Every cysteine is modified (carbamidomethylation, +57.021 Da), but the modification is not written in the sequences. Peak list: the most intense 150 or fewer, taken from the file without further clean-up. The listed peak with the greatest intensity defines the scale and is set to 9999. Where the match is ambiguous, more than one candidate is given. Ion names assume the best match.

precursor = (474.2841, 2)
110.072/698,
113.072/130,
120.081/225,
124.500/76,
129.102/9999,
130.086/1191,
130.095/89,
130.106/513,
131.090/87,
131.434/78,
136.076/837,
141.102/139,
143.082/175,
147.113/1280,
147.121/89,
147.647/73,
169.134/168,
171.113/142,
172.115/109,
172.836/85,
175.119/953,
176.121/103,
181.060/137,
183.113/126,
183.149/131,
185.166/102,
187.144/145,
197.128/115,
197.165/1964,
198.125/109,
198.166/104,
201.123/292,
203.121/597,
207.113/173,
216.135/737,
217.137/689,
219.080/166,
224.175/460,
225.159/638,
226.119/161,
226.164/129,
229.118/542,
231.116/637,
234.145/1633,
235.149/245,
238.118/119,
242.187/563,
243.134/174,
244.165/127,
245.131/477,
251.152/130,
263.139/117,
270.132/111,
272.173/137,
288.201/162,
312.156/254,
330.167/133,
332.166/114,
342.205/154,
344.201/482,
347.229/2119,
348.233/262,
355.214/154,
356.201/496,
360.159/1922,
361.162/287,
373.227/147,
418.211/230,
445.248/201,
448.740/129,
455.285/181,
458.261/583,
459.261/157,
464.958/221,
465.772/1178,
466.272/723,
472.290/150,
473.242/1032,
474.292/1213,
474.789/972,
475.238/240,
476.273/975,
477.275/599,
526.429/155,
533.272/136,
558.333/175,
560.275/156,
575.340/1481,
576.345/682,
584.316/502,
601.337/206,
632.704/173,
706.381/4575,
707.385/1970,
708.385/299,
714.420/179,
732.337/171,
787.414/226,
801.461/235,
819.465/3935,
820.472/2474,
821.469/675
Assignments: 147.113 y1, 234.145 y2, 347.229 y3, 476.273 y4, 575.340 y5, 706.381 y6, 819.465 y7, 242.187 b2, 373.227 b3, 601.337 b5, 714.420 b6, 801.461 b7, 129.102 y1-H2O, 130.086 y1-NH3, 216.135 y2-H2O, 458.261 y4-H2O, 224.175 b2-H2O, 225.159 b2-NH3, 355.214 b3-H2O, 356.201 b3-NH3, 584.316 b5-NH3, 465.772 prec-NH3²⁺, 183.113 internal-LS-H2O, 201.123 internal-LS, 203.121 internal-MV-CO, 217.137 internal-LM-CO, 229.118 internal-VE, 231.116 internal-MV, 243.134 internal-EL, 245.131 internal-LM, 312.156 internal-ELS-H2O, 330.167 internal-ELS, 342.205 internal-VEL, 344.201 internal-LMV, 360.159 internal-MVE, 473.242 internal-LMVE, 130.106 y1-H2O 13C, 131.090 y1-NH3 13C, 226.164 b2-NH3 13C, 235.149 y2 13C, 348.233 y3 13C, 361.162 internal-MVE 13C, 459.261 y4-H2O 13C, 466.272 prec-NH3²⁺ 13C, 477.275 y4 13C, 576.345 y5 13C, 707.385 y6 13C, 708.385 y6 13C2, 820.472 y7 13C, 821.469 y7 13C2
Possible identities:
* KLMVELSK (confidence 0.99)
Chemical formula: C42H78N10O12S; Monoisotopic mass: 946.5521 Da; Matched intensity: 79%; Bonds covered: 7 of 7; Source protein: T-complex protein 1 subunit epsilon (CCT5, P48643); Residues: 89-96; Taxon: Homo sapiens; Measured neutral mass: 946.554 Da

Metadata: Biological source: Homo sapiens. Fragmented by HCD.